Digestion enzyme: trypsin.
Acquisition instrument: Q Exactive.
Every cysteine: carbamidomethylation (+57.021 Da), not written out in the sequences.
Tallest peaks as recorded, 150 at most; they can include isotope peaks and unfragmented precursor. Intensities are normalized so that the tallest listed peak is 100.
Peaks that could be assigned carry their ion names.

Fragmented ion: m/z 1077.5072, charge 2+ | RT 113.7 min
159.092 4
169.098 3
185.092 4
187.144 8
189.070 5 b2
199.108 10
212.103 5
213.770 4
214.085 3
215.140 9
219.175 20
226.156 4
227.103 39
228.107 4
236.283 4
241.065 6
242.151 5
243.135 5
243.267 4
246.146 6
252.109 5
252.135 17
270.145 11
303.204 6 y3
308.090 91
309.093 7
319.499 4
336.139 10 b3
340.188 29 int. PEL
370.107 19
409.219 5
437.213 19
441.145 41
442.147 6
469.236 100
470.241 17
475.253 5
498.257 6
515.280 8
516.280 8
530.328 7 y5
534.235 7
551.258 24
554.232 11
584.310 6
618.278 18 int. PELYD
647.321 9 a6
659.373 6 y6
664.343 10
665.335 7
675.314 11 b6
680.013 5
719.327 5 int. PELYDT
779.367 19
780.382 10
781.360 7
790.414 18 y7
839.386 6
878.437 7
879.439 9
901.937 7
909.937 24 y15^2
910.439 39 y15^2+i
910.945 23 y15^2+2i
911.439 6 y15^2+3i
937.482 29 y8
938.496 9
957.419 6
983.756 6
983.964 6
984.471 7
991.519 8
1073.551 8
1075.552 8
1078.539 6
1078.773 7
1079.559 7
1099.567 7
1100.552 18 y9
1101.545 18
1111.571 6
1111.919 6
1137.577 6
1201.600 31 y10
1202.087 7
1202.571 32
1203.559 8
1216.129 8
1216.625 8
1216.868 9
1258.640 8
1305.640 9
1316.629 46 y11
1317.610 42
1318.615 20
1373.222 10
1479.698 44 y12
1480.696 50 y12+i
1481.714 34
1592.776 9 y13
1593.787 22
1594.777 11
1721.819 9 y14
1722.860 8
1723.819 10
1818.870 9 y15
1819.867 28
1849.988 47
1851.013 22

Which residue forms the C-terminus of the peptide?
Lysine, i.e. K.

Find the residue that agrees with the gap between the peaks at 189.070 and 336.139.
The separation is 147.069, consistent with phenylalanine (F) at residue mass 147.068.

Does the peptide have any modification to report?
No.

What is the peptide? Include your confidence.
- MGFPELYDTYFMENLGVK (90%)

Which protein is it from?
Metalloprotease, putative (IscW_ISCW008968, B7Q2B8, Ixodes scapularis), residues 401 to 418.

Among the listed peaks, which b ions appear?
b2, b3 and b6.